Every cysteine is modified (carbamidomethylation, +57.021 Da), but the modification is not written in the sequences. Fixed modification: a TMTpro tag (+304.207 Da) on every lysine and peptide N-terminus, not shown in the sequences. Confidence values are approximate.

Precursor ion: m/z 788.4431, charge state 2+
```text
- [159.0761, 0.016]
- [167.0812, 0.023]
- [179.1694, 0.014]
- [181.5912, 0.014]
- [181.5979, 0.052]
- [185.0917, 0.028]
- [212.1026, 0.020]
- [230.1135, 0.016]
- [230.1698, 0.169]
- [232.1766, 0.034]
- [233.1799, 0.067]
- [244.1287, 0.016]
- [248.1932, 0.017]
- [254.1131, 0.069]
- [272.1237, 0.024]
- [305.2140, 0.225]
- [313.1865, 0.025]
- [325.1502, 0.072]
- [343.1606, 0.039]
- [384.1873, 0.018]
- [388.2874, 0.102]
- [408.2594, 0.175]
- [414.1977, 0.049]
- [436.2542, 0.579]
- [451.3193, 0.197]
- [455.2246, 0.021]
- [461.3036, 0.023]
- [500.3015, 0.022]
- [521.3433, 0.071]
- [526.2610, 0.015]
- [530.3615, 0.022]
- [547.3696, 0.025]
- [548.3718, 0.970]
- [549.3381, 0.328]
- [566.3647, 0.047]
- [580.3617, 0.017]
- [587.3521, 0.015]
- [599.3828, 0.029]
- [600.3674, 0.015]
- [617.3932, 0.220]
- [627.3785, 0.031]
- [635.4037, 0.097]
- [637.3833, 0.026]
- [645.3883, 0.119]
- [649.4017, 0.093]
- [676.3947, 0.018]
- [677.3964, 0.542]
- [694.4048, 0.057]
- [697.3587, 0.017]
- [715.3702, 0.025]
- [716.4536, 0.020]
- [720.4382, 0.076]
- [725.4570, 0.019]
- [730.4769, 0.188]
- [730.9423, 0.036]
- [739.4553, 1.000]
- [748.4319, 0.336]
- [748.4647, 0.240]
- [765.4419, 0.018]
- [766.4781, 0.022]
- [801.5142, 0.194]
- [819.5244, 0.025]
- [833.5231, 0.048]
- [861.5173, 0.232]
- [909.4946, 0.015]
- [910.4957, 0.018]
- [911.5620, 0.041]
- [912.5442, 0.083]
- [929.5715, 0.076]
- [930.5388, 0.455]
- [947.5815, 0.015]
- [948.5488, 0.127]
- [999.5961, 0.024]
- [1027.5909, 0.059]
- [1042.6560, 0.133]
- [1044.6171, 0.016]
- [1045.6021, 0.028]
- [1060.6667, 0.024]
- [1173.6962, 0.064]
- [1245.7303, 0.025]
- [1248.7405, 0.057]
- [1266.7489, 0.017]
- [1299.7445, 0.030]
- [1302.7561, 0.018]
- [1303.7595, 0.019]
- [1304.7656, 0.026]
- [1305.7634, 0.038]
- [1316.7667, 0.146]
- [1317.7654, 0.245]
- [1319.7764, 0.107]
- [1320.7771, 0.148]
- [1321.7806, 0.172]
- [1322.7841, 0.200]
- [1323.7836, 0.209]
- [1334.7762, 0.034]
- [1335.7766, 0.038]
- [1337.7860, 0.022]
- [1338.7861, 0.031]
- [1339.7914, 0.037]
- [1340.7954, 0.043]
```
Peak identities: intact tag = 305.2140 | LQA internal = 313.1865 | a(1) = 408.2594 | b(1) = 436.2542 | y(1) = 451.3193 | a(2) = 521.3433 | y(2)-H2O = 530.3615 | y(2) = 548.3718 | b(2) = 549.3381 | y(3)-H3PO4 = 617.3932 | a(3) = 649.4017 | b(3) = 677.3964 | y(3)-H2O = 697.3587 | y(3) = 715.3702 | a(4) = 720.4382 | y(4)-H3PO4 = 730.4769 | precursor-H3PO4(2+) = 739.4553 | b(4) = 748.4319 | y(5)-H3PO4 = 801.5142 | a(5) = 833.5231 | b(5) = 861.5173 | y(6)-H3PO4 = 929.5715 | b(6)-H3PO4 = 930.5388 | b(7)-H3PO4 = 1027.5909 | y(7)-H3PO4 = 1042.6560
Top hit: MLQAIS[+79.9663]PK (65%); else MLQALS[+79.9663]PK (35%)
Mass alone cannot separate the I and L versions.
Observed mass: 1574.872 Da

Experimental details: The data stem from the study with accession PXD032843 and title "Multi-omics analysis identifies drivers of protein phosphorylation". The analysed material came from Mus musculus. Sample conditions: strain: Collaborative Cross strains (mixed in multiplex); material: heart; treatment: fasted 6 hours; extract: Fe-NTA phosphopeptide enrichment; multiplexed samples: male and female mice of 58 Collaborative Cross strains plus pooled reference. Cleavage enzyme: trypsin. Fragmentation used: HCD.